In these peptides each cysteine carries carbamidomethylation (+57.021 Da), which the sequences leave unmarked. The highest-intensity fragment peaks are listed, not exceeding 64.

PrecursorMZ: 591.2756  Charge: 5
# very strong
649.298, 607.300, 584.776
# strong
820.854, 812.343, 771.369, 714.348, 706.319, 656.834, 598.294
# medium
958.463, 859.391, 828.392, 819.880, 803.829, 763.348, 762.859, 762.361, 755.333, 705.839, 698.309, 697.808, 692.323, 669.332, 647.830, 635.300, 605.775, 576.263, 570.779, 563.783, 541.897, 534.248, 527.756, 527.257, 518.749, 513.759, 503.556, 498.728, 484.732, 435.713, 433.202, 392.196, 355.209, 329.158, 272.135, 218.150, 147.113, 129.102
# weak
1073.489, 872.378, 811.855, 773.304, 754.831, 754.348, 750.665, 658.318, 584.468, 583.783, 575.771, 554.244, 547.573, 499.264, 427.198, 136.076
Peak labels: 147.11 (y1 +K); 218.15 (y2 +A); 355.21 (y3 +H); 527.26 (y5 +GD); 598.29 (y6 +A); 669.33 (y7 +A); 499.26 (y10++ +RAT); 563.78 (y11++ +E); 607.30 (y12++ +S); 656.83 (y13++ +V); 714.35 (y14++ +D); 771.37 (y15++ +N); 828.39 (y16++ +N); 272.14 (b2 +RD); 329.16 (b3 +G); 392.20 (b7++); 435.71 (b8++ +S); 527.76 (b10++ +PS); 584.78 (b11++ +N); 649.30 (b12++ +E); 433.20 (b12+++); 706.32 (b13++ +N); 763.35 (b14++ +N); 820.85 (b15++ +D); 547.57 (b15+++); 129.10 (y1-H2O); 647.83 (y13-H2O++); 705.84 (y14-NH3++); 762.36 (y15-H2O++); 762.86 (y15-NH3++); 819.88 (y16-NH3++); 427.20 (b8-NH3++); 518.75 (b10-H2O++); 575.77 (b11-H2O++); 576.26 (b11-NH3++); 697.81 (b13-NH3++); 754.83 (b14-NH3++); 811.86 (b15-H2O++); 812.34 (b15-NH3++); 698.31 (b13-NH3++ M+1); 755.33 (b14-NH3++ M+1)
ID: RDGPSNRSPSNENNDVSERATAAGDHAK - confident, 99%
Formula: C115H186N44O48; Calculated mass: 2951.3466 Da; Mass error: -1.7 ppm; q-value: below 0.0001; Taxon: Trichoplusia ni; Measured neutral mass: 2951.342 Da; Residues the ladder does not order: R1-D2, P4-R7, P9-S10, R19-T21, G24-D25

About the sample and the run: Species sampled: Trichoplusia ni. Enzyme used for proteolysis: trypsin. Run on Orbitrap Exploris 480, fragmented with HCD.